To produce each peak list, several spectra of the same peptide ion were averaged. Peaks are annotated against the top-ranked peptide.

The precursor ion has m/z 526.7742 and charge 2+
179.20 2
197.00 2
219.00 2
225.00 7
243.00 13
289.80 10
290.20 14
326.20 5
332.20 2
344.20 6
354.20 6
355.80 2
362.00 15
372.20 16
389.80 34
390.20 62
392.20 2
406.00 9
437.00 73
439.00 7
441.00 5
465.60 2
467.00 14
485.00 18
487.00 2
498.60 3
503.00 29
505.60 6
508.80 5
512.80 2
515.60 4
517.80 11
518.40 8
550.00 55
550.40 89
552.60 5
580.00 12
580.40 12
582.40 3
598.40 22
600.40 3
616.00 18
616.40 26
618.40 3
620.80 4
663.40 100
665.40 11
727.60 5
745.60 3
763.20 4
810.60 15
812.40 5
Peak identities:
290.20  y2
437.00  y3
550.40  y4
663.40  y5
810.60  y6
406.00  y6^2
243.00  b2
390.20  b3
503.00  b4
616.40  b5
763.20  b6
225.00  b2-H2O
372.20  b3-H2O
485.00  b4-H2O
362.00  a3
517.80  parent-H2O^2
Candidate: [Acetyl]-EAFLLFDR 0.99
PTMs: acetylation on the N-terminus
From protein: Myosin, light chain 1, alkali; skeletal, fast (myl1, Q6P0G6)
Protein positions: 53-60
Protein's organism: Danio rerio

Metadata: The specimen is from Danio rerio. Fragment ions were generated by CID. Fragment m/z values are accurate only to about 0.5.